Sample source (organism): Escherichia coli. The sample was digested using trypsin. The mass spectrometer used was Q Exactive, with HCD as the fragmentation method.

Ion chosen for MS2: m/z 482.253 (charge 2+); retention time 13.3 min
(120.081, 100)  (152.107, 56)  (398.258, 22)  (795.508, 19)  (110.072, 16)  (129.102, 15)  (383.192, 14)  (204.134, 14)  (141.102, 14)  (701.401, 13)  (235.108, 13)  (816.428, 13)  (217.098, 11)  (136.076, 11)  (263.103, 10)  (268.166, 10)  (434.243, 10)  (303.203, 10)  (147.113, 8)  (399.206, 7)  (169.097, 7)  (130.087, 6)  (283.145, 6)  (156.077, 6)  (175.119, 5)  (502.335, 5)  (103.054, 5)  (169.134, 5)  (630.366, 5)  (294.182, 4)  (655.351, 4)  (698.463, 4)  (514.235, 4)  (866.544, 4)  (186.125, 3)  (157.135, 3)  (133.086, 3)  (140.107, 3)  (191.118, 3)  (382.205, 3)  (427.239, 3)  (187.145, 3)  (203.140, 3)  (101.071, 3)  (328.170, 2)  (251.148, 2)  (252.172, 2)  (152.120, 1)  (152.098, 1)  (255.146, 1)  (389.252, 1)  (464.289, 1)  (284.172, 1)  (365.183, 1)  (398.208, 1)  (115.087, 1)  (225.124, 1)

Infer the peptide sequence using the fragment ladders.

Precursor m/z 482.253 at 2+ works out to 962.491 Da neutral mass.

Take water plus a proton (19.018) as the start and read the y series from the C-terminus:
y1 147.113: +128.095 = K
y2 204.134: +57.021 = G
y3 303.203: +99.069 = V
y4 434.243: +131.040 = M
y? 630.366: +196.123 = a gap consistent with P + V
y? 701.401: +71.035 = A
y? 816.428: +115.027 = D
Last y -> MH+ (whole peptide): 147.07 = F

The steps fix FDA{196.123}MVGK, where a mass stands for residues that they leave open.

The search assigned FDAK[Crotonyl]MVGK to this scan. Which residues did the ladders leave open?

196.123 = K[Crotonyl] (calculated 196.121)
Total: 962.490 Da calculated, 962.491 Da from the precursor.

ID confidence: 99%
Ions assigned: imm. F 120.081; y1-H2O 129.102; y1-NH3 130.087; y1 147.113; y2-H2O 186.125; y2 204.134; a2 235.108; b2 263.103; int(AK[Crotonyl]) 268.166; y3 303.203; int(K[Crotonyl]M) 328.170; int(DAK[Crotonyl]) 383.192; int(AK[Crotonyl]M) 399.206; int(K[Crotonyl]MV) 427.239; y4 434.243; int(DAK[Crotonyl]M) 514.235; y5 630.366; y6 701.401; y7 816.428